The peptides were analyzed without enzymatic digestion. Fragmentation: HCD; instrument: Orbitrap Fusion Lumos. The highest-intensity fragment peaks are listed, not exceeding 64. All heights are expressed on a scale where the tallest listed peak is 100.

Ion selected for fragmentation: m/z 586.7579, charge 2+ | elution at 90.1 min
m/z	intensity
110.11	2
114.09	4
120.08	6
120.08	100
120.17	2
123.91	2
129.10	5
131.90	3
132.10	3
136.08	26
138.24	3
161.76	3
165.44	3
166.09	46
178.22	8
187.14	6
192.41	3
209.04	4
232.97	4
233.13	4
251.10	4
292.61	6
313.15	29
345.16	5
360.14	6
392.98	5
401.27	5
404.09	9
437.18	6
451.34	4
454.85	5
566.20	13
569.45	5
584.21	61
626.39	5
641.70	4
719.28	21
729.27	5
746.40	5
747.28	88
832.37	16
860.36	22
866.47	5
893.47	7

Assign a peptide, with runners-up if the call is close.
(pyro)-QHSTM(ox)YLFF
Assignment confidence: very high, 99%

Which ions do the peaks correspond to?
120.08 is F immonium, 747.28 is b6, 584.21 is b5, 166.09 is y1, 313.15 is y2, 136.08 is Y immonium, 860.36 is b7, 719.28 is a6, 832.37 is a7, 566.20 is b5-H2O, 437.18 is b4, 292.61 is b5^2, 729.27 is b6-H2O

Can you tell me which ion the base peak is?
The peak at m/z 120.08 is the ion F immonium, which here means the immonium ion of phenylalanine.